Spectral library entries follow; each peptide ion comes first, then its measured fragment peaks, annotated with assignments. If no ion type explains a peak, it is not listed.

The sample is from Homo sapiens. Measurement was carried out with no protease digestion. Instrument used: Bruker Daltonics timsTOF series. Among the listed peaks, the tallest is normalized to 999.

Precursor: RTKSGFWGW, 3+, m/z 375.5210
244.106 110 y2-H2O
386.245 49 b3
473.275 60 b4
530.296 195 b5
649.372 999 a6
659.355 201 b6-H2O
677.366 492 b6
863.439 60 b7
892.458 211 a8
920.464 707 b8
Posterior probability: 99%

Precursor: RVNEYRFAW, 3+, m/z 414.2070
256.176 16 b2
353.191 18 b3-NH3
370.215 104 b3
408.210 17 prec-H2O+++
467.234 25 int(YRF)
471.262 115 a4
474.735 45 b7-NH3++
499.258 289 b4
510.261 43 b8-NH3++
579.299 143 y4
634.325 39 a5
645.296 17 b5-NH3
662.322 136 b5
742.360 214 y5
801.402 150 b6-NH3
853.390 25 y6-H2O
871.403 40 y6
948.468 31 b7-NH3
965.476 294 b7
1008.528 999 a8
1036.521 492 b8
Posterior probability: 99%